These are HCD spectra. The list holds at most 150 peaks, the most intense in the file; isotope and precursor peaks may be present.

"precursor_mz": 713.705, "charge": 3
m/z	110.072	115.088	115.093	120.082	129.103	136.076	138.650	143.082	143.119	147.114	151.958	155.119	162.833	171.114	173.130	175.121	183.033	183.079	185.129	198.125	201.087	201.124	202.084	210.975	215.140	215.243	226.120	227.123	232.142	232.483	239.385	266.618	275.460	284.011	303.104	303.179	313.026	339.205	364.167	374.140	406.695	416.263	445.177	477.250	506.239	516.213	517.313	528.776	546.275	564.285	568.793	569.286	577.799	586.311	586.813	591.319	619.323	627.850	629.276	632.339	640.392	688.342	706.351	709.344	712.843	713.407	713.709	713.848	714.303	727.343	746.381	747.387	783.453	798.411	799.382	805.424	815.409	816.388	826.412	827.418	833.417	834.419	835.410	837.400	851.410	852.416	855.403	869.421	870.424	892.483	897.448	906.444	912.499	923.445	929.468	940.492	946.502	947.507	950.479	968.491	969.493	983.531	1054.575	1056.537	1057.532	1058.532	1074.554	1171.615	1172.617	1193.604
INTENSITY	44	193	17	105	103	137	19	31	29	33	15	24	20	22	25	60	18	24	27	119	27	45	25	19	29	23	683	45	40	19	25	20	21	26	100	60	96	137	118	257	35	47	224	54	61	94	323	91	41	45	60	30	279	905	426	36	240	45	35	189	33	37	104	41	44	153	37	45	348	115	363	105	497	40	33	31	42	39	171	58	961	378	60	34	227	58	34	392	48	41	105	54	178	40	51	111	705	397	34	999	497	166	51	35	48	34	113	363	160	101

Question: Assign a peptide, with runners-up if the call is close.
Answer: AAPEHISYVPQLSNDTLAGR - 0.99

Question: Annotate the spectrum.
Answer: 110.072: imm(H), 115.088: a2, 136.076: imm(Y), 143.082: b2, 173.130: internal IS-28, 175.121: y1, 185.129: internal LA, 198.125: internal PQ-28, 201.124: internal IS, 202.084: internal SN, 215.140: internal TL, 226.120: internal PQ, 227.123: internal PQ iso1, 232.142: y2, 303.179: y3, 339.205: internal PQL, 416.263: y4, 477.250: internal PEHI, 506.239: b5, 517.313: y5, 528.776: y10-18^2, 564.285: internal PEHIS, 577.799: y11-17^2, 586.311: y11^2, 586.813: y11^2 iso1, 619.323: b6, 632.339: y6, 688.342: b7-18, 706.351: b7, 727.343: internal PEHISY, 746.381: y7, 747.387: y7 iso1, 815.409: y8-18, 816.388: y8-17, 833.417: y8, 834.419: y8 iso1, 851.410: b8-18, 852.416: b8-18 iso1, 869.421: b8, 870.424: b8 iso1, 929.468: y9-17, 940.492: a9, 946.502: y9, 947.507: y9 iso1, 950.479: y17^2, 968.491: b9, 969.493: b9 iso1, 1056.537: y10-18, 1057.532: y10-17, 1058.532: y10-17 iso1, 1074.554: y10, 1171.615: y11, 1172.617: y11 iso1, 1193.604: b11

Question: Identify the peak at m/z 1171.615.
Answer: m/z 1171.615 is y11: the last 11 residues (PQLSNDTLAGR), charge 1+.

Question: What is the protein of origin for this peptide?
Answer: Uroplakin-3b-like protein 1 (UPK3BL1, B0FP48), residues 38 to 57 (shared; other genes: 1).

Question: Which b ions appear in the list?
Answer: b2, b5, b6, b7, b8, b9 and b11.